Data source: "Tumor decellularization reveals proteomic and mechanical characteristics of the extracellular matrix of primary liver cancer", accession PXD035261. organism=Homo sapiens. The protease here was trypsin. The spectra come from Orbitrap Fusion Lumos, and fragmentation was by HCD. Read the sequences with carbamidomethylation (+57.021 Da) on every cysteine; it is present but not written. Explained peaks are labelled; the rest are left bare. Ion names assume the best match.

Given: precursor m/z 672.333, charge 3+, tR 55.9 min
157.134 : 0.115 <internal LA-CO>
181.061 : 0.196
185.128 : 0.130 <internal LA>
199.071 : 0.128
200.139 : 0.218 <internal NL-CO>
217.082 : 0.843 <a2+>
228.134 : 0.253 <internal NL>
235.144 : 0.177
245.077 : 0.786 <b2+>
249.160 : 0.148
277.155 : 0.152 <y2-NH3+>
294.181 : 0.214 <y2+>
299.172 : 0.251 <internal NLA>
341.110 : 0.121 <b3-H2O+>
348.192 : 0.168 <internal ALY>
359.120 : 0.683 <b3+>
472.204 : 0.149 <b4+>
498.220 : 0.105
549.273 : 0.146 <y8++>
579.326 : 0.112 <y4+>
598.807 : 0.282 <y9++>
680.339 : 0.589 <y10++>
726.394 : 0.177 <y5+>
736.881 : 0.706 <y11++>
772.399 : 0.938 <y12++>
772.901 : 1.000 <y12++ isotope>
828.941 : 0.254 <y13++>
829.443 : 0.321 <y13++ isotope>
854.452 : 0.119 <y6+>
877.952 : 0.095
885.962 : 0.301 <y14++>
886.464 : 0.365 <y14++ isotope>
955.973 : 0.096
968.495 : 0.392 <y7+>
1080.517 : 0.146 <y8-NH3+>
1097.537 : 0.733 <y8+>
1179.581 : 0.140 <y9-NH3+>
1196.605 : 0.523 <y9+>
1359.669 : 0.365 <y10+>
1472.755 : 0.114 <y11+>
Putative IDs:
1. DENLALYVENQFREFK (confidence 99%)
Calculated monoisotopic mass: 2013.9796 Da
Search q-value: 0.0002
Protein match: Transferrin receptor protein 1 (TFRC, P02786)
Protein positions: 162-177
Protein's organism: Homo sapiens
Neutral mass: 2013.977 Da
Residues the ladder does not order: D1-E2, R13-E14, F15-K16